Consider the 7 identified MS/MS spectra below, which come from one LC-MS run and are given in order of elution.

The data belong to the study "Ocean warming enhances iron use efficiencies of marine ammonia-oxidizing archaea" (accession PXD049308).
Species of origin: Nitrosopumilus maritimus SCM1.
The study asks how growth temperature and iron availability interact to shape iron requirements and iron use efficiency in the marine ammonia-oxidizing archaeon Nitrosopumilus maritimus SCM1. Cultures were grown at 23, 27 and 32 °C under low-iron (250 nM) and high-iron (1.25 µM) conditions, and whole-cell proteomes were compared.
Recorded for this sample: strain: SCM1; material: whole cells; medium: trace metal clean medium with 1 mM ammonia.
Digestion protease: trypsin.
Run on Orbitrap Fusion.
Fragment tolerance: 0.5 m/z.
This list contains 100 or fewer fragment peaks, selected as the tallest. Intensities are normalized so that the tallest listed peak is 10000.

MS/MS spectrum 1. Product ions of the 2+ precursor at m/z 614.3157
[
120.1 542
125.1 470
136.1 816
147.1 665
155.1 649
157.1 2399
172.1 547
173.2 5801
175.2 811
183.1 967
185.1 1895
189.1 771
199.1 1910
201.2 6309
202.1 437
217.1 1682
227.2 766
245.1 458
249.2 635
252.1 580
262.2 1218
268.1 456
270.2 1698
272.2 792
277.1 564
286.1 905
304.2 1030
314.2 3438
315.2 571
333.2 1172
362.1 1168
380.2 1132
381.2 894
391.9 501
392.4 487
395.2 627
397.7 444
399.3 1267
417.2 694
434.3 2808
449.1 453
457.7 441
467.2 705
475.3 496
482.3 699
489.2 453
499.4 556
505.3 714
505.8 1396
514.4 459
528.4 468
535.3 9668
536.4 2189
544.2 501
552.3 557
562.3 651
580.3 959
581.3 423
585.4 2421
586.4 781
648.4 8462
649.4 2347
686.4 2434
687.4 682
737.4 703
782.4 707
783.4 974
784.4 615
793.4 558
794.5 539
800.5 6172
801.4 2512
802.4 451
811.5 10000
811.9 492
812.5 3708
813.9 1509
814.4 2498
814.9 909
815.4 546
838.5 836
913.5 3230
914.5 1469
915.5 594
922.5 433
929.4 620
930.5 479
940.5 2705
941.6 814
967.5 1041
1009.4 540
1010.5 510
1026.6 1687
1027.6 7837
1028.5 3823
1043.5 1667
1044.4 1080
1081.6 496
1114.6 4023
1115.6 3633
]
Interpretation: LSSEYLTTASR (99%)
Peak labels: [(175.2, "y1+"), (262.2, "y2+"), (333.2, "y3+"), (434.3, "y4+"), (535.3, "y5+"), (268.1, "y5++"), (648.4, "y6+"), (811.5, "y7+"), (940.5, "y8+"), (1027.6, "y9+"), (514.4, "y9++"), (1114.6, "y10+"), (201.2, "b2+"), (580.3, "b5+"), (157.1, "y1-H2O+"), (245.1, "y2-NH3+"), (793.4, "y7-H2O+"), (922.5, "y8-H2O+"), (183.1, "b2-H2O+"), (270.2, "b3-H2O+"), (399.3, "b4-H2O+"), (562.3, "b5-H2O+"), (173.2, "a2+"), (552.3, "a5+"), (136.1, "imm. Y"), (536.4, "y5+ iso1"), (581.3, "b5+ iso1"), (649.4, "y6+ iso1"), (941.6, "y8+ iso1"), (1028.5, "y9+ iso1")]

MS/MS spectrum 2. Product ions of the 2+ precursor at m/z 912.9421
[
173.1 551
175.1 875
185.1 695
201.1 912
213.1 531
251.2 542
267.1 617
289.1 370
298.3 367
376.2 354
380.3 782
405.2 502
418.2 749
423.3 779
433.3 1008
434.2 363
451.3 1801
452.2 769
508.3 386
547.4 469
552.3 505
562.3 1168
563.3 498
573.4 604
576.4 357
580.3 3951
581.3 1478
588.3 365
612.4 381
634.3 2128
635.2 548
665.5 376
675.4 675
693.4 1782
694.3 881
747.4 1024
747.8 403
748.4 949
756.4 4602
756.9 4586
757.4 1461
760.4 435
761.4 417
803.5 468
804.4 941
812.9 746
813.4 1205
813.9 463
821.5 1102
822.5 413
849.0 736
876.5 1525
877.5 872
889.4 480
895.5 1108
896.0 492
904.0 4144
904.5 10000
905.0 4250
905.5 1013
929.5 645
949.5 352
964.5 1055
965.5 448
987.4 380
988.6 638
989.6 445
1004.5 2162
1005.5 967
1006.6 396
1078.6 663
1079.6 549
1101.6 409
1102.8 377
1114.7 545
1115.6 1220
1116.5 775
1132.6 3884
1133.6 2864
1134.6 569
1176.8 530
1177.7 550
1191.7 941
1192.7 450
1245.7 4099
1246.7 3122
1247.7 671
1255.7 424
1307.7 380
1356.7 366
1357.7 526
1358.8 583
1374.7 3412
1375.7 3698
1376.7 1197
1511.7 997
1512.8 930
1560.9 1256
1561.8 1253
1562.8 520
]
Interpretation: EAIHEIQQEISENER (99%)
Peak labels: [(175.1, "y1+"), (418.2, "y3+"), (547.4, "y4+"), (634.3, "y5+"), (747.4, "y6+"), (876.5, "y7+"), (1004.5, "y8+"), (1132.6, "y9+"), (1245.7, "y10+"), (1374.7, "y11+"), (1511.7, "y12+"), (756.4, "y12++"), (812.9, "y13++"), (201.1, "b2+"), (451.3, "b4+"), (580.3, "b5+"), (693.4, "b6+"), (821.5, "b7+"), (949.5, "b8+"), (1078.6, "b9+"), (1191.7, "b10+"), (1115.6, "y9-NH3+"), (1356.7, "y11-H2O+"), (1357.7, "y11-NH3+"), (433.3, "b4-H2O+"), (562.3, "b5-H2O+"), (675.4, "b6-H2O+"), (803.5, "b7-H2O+"), (804.4, "b7-NH3+"), (173.1, "a2+"), (423.3, "a4+"), (552.3, "a5+"), (904.0, "precursor-H2O++"), (434.2, "b4-H2O+ iso1"), (581.3, "b5+ iso1"), (635.2, "y5+ iso1"), (694.3, "b6+ iso1"), (822.5, "b7+ iso1"), (877.5, "y7+ iso1"), (1005.5, "y8+ iso1"), (1079.6, "b9+ iso1"), (1116.5, "y9-NH3+ iso1"), (1133.6, "y9+ iso1"), (1192.7, "b10+ iso1"), (1246.7, "y10+ iso1"), (1512.8, "y12+ iso1")]

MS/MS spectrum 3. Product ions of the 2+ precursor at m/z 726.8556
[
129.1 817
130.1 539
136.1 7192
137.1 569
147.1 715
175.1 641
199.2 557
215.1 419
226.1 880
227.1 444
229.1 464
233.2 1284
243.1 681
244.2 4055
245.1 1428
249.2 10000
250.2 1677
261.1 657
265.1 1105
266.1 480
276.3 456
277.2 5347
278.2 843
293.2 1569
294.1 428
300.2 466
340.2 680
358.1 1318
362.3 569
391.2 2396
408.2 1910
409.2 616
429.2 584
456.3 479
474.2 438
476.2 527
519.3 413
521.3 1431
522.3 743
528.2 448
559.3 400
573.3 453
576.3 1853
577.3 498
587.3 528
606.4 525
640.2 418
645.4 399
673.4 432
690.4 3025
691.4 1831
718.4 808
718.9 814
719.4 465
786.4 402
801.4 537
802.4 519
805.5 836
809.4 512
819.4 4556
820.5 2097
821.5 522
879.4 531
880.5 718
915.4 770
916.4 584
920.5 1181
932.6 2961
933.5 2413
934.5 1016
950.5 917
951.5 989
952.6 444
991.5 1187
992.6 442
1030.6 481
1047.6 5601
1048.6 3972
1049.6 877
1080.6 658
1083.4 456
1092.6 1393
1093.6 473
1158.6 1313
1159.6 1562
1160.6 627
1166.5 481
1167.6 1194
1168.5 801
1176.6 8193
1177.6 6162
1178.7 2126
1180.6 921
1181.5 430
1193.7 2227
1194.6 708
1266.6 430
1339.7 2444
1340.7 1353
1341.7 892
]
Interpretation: IYEDLENGQFPK (99%)
Peak labels: [(147.1, "y1+"), (244.2, "y2+"), (391.2, "y3+"), (519.3, "y4+"), (576.3, "y5+"), (690.4, "y6+"), (819.4, "y7+"), (932.6, "y8+"), (1047.6, "y9+"), (1176.6, "y10+"), (1339.7, "y11+"), (277.2, "b2+"), (521.3, "b4+"), (934.5, "b8+"), (129.1, "y1-H2O+"), (226.1, "y2-H2O+"), (559.3, "y5-NH3+"), (673.4, "y6-NH3+"), (801.4, "y7-H2O+"), (915.4, "y8-NH3+"), (1030.6, "y9-NH3+"), (1158.6, "y10-H2O+"), (1159.6, "y10-NH3+"), (249.2, "a2+"), (606.4, "a5+"), (136.1, "imm. Y"), (577.3, "y5+ iso1"), (820.5, "y7+ iso1"), (1048.6, "y9+ iso1"), (1160.6, "y10-NH3+ iso1"), (1177.6, "y10+ iso1"), (1340.7, "y11+ iso1")]

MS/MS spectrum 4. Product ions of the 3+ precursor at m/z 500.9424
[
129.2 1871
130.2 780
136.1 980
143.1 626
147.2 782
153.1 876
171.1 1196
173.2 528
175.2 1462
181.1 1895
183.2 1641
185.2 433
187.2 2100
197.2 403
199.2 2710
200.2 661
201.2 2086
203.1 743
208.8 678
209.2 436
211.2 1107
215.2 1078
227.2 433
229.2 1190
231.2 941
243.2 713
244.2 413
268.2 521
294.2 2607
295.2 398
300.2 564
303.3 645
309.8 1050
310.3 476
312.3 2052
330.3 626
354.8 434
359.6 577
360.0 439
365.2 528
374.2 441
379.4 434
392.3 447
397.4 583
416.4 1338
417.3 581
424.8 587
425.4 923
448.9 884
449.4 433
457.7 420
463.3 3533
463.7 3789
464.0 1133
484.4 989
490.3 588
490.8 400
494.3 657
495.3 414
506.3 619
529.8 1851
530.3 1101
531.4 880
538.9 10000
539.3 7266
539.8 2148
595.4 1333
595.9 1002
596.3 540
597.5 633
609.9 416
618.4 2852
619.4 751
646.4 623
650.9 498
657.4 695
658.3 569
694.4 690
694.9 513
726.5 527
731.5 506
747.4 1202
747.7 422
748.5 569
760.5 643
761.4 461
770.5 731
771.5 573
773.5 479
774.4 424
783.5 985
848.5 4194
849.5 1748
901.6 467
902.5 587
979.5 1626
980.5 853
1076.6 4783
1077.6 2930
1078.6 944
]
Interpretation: LPTIPMTESDIKR (99%)
Peak labels: [(175.2, "y1+"), (303.3, "y2+"), (416.4, "y3+"), (531.4, "y4+"), (618.4, "y5+"), (309.8, "y5++"), (747.4, "y6+"), (374.2, "y6++"), (848.5, "y7+"), (979.5, "y8+"), (490.3, "y8++"), (1076.6, "y9+"), (538.9, "y9++"), (595.4, "y10++"), (694.4, "y12++"), (463.7, "y12+++"), (211.2, "b2+"), (312.3, "b3+"), (425.4, "b4+"), (529.8, "y9-H2O++"), (294.2, "b3-H2O+"), (183.2, "a2+"), (619.4, "y5+ iso1"), (849.5, "y7+ iso1"), (980.5, "y8+ iso1"), (1077.6, "y9+ iso1")]

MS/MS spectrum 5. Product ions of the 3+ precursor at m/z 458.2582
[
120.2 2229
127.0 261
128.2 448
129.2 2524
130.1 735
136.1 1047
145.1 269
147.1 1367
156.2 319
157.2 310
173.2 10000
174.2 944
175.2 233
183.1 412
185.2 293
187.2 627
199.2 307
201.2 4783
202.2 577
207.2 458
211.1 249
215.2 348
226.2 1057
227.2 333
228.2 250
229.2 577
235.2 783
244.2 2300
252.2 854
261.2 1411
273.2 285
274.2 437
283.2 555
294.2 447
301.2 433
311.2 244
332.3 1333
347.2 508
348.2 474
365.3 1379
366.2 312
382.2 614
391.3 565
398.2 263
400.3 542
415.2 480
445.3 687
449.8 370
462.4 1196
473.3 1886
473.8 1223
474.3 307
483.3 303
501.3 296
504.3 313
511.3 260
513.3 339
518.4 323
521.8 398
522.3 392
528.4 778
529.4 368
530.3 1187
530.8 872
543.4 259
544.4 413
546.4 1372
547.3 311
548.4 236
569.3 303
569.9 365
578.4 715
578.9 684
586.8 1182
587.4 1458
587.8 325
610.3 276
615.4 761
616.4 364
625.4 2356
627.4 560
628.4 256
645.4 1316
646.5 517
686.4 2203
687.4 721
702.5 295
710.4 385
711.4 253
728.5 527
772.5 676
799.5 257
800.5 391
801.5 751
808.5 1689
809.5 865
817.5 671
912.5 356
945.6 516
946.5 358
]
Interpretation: SLINHYVTLANK (99%)
Peak labels: [(147.1, "y1+"), (261.2, "y2+"), (332.3, "y3+"), (445.3, "y4+"), (546.4, "y5+"), (645.4, "y6+"), (808.5, "y7+"), (945.6, "y8+"), (473.3, "y8++"), (530.3, "y9++"), (586.8, "y10++"), (201.2, "b2+"), (728.5, "b6+"), (129.2, "y1-H2O+"), (244.2, "y2-NH3+"), (528.4, "y5-H2O+"), (183.1, "b2-H2O+"), (173.2, "a2+"), (136.1, "imm. Y"), (646.5, "y6+ iso1"), (946.5, "y8+ iso1")]

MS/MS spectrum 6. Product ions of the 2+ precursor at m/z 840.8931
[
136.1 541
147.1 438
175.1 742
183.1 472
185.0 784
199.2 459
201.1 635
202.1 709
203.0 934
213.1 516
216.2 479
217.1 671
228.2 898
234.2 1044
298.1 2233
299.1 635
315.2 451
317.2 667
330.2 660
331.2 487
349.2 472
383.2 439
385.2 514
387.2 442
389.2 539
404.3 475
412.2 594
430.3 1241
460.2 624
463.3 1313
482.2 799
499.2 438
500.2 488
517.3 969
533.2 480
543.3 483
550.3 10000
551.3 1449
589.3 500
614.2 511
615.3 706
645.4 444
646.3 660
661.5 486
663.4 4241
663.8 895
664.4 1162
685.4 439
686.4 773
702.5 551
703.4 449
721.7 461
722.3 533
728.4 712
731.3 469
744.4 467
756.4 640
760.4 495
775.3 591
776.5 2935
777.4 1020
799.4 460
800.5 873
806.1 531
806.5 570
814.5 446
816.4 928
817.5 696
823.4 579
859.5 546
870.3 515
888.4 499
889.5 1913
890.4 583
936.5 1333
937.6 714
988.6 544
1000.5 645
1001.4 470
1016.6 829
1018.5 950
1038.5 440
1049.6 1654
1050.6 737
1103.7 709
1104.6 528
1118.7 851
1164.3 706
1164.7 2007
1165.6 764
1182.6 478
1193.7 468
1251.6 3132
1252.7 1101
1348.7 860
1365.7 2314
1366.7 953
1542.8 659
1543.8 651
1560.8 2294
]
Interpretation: DSLNSDC(+57.02)LLISNDSK (99%)
Peak labels: [(147.1, "y1+"), (234.2, "y2+"), (349.2, "y3+"), (463.3, "y4+"), (550.3, "y5+"), (663.4, "y6+"), (776.5, "y7+"), (889.5, "y8+"), (1049.6, "y9+"), (1164.7, "y10+"), (1251.6, "y11+"), (1365.7, "y12+"), (203.0, "b2+"), (430.3, "b4+"), (517.3, "b5+"), (1018.5, "b9+"), (216.2, "y2-H2O+"), (217.1, "y2-NH3+"), (533.2, "y5-NH3+"), (645.4, "y6-H2O+"), (646.3, "y6-NH3+"), (1348.7, "y12-NH3+"), (185.0, "b2-H2O+"), (298.1, "b3-H2O+"), (412.2, "b4-H2O+"), (499.2, "b5-H2O+"), (500.2, "b5-NH3+"), (614.2, "b6-H2O+"), (615.3, "b6-NH3+"), (775.3, "b7-NH3+"), (888.4, "b8-NH3+"), (1000.5, "b9-H2O+"), (175.1, "a2+"), (1103.7, "a10+"), (551.3, "y5+ iso1"), (777.4, "y7+ iso1"), (890.4, "y8+ iso1"), (1050.6, "y9+ iso1"), (1165.6, "y10+ iso1"), (1252.7, "y11+ iso1"), (1366.7, "y12+ iso1")]

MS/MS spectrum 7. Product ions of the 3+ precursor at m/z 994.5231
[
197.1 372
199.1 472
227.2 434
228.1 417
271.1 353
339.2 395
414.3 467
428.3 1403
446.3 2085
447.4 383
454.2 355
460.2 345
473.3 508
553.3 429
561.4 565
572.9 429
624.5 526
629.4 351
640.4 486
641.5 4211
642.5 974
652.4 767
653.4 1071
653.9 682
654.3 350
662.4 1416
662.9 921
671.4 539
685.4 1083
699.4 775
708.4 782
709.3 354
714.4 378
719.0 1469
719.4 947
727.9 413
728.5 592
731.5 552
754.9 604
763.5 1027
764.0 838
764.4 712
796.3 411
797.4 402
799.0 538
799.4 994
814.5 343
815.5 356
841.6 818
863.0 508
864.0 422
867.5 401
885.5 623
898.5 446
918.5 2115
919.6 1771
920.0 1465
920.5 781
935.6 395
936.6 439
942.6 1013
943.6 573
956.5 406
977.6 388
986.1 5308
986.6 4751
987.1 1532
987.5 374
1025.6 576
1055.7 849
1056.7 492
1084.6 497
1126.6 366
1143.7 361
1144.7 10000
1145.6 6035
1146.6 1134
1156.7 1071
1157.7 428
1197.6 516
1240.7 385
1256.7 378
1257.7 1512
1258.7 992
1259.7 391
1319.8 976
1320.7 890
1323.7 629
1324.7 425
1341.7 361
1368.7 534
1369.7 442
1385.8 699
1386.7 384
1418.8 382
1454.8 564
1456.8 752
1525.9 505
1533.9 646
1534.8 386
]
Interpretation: KGEVQVPEGTNTTLAAQLPEPIFDPTTK (99%)
Peak labels: [(446.3, "y4+"), (561.4, "y5+"), (708.4, "y6+"), (918.5, "y8+"), (1144.7, "y10+"), (1257.7, "y11+"), (629.4, "y11++"), (1385.8, "y12+"), (1456.8, "y13+"), (414.3, "b4+"), (641.5, "b6+"), (867.5, "b8+"), (1025.6, "b10+"), (1341.7, "b13+"), (671.4, "b13++"), (1454.8, "b14+"), (727.9, "b14++"), (1525.9, "b15+"), (763.5, "b15++"), (799.0, "b16++"), (428.3, "y4-H2O+"), (1126.6, "y10-H2O+"), (1368.7, "y12-NH3+"), (1323.7, "b13-H2O+"), (662.4, "b13-H2O++"), (719.0, "b14-H2O++"), (447.4, "y4+ iso1"), (642.5, "b6+ iso1"), (709.3, "y6+ iso1"), (1145.6, "y10+ iso1"), (1258.7, "y11+ iso1"), (1369.7, "y12-NH3+ iso1"), (1386.7, "y12+ iso1")]